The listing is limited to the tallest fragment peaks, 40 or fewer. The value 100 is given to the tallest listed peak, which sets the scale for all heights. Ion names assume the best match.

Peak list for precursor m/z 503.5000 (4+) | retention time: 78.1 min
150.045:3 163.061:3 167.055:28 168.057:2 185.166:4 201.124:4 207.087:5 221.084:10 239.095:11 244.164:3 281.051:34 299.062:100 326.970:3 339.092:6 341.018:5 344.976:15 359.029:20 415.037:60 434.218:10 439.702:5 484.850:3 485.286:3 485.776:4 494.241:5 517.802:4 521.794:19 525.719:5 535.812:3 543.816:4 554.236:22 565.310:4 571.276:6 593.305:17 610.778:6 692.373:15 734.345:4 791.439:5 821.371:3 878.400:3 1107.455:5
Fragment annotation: 434.218 (y4) | 571.276 (y5) | 734.345 (y6) | 821.371 (y7) | 878.400 (y8) | 439.702 (y8(2+)) | 525.719 (y10(2+)) | 1107.455 (y11) | 554.236 (y11(2+)) | 610.778 (y12(2+)) | 494.241 (b5) | 593.305 (b6) | 692.373 (b7) | 791.439 (b8) | 565.310 (a6)
Leading candidate: HGIEGVVVIGGDGSYHGAMR
Match probability: 99%
Other possibilities: none found
Modifications: none | Molecular formula: C86H135N27O27S | Backbone bonds with an ion: 11 of 19 | Protein: ATP-dependent 6-phosphofructokinase (pfkA, Q04L24) | Species: Streptococcus pneumoniae

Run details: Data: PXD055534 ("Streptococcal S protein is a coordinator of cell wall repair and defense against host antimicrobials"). Sample source (organism): Streptococcus pneumoniae D39. The sample: strain: D39; material: cell lysate; medium: C+Y medium; time: exponential phase (OD600 0.2); extract: GFP-Trap pull-down. Proteins were digested with trypsin. These spectra were measured on Orbitrap Exploris 480.